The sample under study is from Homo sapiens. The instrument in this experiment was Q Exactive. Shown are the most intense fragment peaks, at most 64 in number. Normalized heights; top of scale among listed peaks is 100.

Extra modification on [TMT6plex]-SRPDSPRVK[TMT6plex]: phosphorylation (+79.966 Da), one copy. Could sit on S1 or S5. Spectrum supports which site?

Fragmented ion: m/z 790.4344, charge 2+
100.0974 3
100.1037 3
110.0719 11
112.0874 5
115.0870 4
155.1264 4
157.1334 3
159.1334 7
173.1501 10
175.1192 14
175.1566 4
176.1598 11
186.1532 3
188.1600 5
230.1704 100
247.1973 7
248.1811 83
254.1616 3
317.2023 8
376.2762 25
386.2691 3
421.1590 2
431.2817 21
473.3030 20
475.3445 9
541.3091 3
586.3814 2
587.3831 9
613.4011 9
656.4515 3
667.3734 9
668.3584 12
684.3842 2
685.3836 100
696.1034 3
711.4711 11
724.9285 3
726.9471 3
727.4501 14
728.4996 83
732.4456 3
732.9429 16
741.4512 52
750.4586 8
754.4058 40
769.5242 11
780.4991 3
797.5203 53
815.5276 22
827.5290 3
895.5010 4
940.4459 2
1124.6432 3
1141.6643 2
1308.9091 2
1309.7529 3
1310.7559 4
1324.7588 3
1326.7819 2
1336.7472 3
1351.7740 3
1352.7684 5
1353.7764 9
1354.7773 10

The modified site is S5, giving [TMT6plex]-SRPDS[Phospho]PRVK[TMT6plex]. Looking at b1 at 317.2023, b2 at 473.3030 and b4 at 685.3836, the match is with S5, not with S1.

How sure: 0.90
What each peak is:
| m/z | ion |
|---|---|
| 230.1704 | cleaved tag |
| 685.3836 | b4 |
| 728.4996 | y4 |
| 797.5203 | y5-H3PO4 |
| 741.4512 | precursor-H3PO4^2 |
| 754.4058 | b5-H3PO4 |
| 376.2762 | y1 |
| 473.3030 | b2 |
| 668.3584 | b4-NH3 |
| 711.4711 | y4-NH3 |
| 475.3445 | y2 |
| 667.3734 | b4-H2O |
| 317.2023 | b1 |
| 112.0874 | R-NH3 immonium |
| 895.5010 | y5 |
| 254.1616 | internal-RP |
| 421.1590 | internal-S[Phospho]PR |